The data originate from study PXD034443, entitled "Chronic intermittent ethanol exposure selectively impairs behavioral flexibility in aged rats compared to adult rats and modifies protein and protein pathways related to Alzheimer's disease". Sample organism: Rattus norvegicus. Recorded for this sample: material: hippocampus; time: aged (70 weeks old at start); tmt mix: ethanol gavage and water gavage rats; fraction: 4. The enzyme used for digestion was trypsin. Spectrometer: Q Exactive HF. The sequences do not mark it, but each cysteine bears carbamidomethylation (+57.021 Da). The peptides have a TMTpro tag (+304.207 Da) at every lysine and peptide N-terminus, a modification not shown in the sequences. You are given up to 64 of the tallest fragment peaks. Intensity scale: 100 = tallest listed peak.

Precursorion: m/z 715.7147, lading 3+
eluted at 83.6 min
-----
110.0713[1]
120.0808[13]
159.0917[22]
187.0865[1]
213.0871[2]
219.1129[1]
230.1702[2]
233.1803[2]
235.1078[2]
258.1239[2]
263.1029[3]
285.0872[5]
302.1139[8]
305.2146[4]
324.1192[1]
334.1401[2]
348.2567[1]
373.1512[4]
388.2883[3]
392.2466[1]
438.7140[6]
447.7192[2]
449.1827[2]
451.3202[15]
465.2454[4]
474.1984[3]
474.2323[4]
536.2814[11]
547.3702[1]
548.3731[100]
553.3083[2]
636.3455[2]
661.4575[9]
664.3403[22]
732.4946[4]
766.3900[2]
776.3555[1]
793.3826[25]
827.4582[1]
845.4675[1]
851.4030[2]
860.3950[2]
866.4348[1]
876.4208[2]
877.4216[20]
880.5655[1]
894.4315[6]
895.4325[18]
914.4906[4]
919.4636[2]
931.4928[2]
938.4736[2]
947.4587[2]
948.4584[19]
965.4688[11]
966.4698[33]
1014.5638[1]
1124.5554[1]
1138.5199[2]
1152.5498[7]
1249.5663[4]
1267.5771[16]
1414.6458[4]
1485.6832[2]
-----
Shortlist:
- CAQETAWDFALPK - 99%
Elemental formula: C85[13C]14H151N19[15N]4O27S; Calculated mass: 2144.1222 Da; Precursor mass error: +0.1 ppm; Cleavages seen: 10 of 12; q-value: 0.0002; Precursor neutral mass: 2144.122 Da; Order taken from the database: W7-F9
Peak annotations: 548.3731 (y2+); 793.3826 (b4+); 159.0917 (imm. W); 664.3403 (b3+); 451.3202 (y1+); 120.0808 (imm. F); 536.2814 (b2+); 965.4688 (b6+); 661.4575 (y3+); 302.1139 (internal WD); 894.4315 (b5+); 465.2454 (b1+); 373.1512 (internal AWD); 732.4946 (y4+); 305.2146 (intact tag); 474.1984 (internal TAWD); 263.1029 (internal DF); 258.1239 (internal AW); 876.4208 (b5-H2O+); 449.1827 (internal WDF); 947.4587 (b6-H2O+); 334.1401 (internal DFA); 235.1078 (internal DF-CO); 636.3455 (a3+); 866.4348 (a5+); 219.1129 (internal FA); 776.3555 (b4-NH3+)